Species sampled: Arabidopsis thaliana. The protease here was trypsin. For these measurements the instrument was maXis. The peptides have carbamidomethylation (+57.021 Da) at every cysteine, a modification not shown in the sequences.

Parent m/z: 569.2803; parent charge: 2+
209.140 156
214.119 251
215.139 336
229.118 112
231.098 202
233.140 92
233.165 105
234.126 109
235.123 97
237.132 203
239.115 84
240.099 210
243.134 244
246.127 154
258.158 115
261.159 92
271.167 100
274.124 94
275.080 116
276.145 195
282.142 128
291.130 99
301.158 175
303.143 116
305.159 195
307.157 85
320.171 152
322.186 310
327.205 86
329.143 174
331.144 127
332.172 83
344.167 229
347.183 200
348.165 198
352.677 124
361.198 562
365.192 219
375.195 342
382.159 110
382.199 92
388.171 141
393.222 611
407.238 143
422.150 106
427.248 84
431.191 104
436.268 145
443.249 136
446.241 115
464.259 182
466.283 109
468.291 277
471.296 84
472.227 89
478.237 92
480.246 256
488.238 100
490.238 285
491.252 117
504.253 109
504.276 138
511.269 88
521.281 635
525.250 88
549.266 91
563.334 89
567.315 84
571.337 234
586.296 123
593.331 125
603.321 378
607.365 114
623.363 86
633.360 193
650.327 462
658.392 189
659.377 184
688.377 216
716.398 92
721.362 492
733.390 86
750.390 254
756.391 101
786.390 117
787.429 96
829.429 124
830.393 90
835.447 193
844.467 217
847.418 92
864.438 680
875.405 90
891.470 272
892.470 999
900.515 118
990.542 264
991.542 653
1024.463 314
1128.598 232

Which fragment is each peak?
* 361.198 = y2 +WR
* 490.238 = y3 +E
* 603.321 = y4 +I
* 750.390 = y5 +F
* 864.438 = y6 +N
* 1024.463 = y7 +C
* 274.124 = b2 +LC
* 388.171 = b3 +N
* 344.167 = y2-17
* 472.227 = y3-18
* 586.296 = y4-17
* 847.418 = y6-17
* 246.127 = a2

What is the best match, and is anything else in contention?
- LCNFIEWR, 99%

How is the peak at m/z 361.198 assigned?
m/z 361.198 corresponds to y2, i.e. the last 2 residues (WR), charge 1+.